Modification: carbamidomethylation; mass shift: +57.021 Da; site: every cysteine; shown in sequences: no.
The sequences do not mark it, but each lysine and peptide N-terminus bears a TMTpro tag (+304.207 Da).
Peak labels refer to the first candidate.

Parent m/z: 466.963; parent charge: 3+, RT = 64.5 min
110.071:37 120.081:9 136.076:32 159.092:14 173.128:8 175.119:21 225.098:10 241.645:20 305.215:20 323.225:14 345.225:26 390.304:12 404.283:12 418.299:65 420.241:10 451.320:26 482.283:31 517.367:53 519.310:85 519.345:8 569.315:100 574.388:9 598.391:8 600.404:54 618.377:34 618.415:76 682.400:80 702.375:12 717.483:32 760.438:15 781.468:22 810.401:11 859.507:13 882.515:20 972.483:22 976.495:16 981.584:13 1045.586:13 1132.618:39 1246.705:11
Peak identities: 175.119 y1+ +R; 345.225 y3+ +GL; 482.283 y4+ +H; 241.645 y4++; 569.315 y5+ +S; 682.400 y6+ +L; 781.468 y7+ +V; 882.515 y8+ +T; 981.584 y9+ +V; 418.299 b1+ +I; 517.367 b2+ +V; 618.415 b3+ +T; 717.483 b4+ +V; 600.404 b3-H2O+; 390.304 a1+; 225.098 int(SH); 110.071 H immonium; 305.215 tag ion
Proposed sequence: IVTVLSHGLR
Confidence in the match: near certain
Calculated monoisotopic mass: 1397.8679 Da; Matched intensity: 62%; Protein's organism: Rattus norvegicus; Specificity: one end was not made by the enzyme; Residues the ladder does not order: G8-L9

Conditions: Sample from Rattus norvegicus. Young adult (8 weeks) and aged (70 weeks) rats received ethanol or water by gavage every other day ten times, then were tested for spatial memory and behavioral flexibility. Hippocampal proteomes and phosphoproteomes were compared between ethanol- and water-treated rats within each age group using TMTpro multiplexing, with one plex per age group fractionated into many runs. Sample conditions: material: hippocampus; time: aged (70 weeks old at start); tmt mix: ethanol gavage and water gavage rats; fraction: 1. The sample was digested using trypsin. Spectra from Q Exactive HF.